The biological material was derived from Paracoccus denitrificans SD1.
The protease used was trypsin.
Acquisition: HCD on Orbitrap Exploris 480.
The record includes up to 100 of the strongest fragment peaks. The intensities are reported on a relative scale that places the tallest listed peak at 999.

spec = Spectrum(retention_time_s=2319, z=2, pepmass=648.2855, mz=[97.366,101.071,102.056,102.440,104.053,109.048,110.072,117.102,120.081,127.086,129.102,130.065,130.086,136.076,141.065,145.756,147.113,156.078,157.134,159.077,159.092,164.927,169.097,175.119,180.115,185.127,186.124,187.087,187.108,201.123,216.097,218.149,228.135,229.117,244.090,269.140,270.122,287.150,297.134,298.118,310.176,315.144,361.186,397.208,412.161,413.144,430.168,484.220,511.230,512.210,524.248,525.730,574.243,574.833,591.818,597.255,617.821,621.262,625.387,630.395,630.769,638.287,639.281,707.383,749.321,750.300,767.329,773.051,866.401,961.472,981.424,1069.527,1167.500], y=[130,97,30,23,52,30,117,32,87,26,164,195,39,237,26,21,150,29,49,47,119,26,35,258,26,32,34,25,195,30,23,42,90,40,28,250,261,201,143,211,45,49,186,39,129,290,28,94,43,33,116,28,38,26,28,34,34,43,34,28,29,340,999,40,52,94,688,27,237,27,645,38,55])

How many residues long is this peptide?
10 residues in total.

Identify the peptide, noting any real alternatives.
QWDVENYGER
Confidence in the match: 99%

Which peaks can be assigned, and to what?
mz,ion
101.071,a1
102.056,imm(E)
136.076,imm(Y)
159.092,imm(W)
175.119,y1
201.123,int(VE-28)
216.097,int(EN-28)
229.117,int(VE)
244.090,int(EN)
287.150,a2
297.134,b2-18
298.118,b2-17
315.144,b2
361.186,y3
412.161,b3-18
413.144,b3-17
430.168,b3
511.230,b4-18
512.210,b4-17
524.248,y4
621.262,y5-17
638.287,y5
639.281,p-18^2
749.321,y6-18
750.300,y6-17
767.329,y6
866.401,y7
981.424,y8
1167.500,y9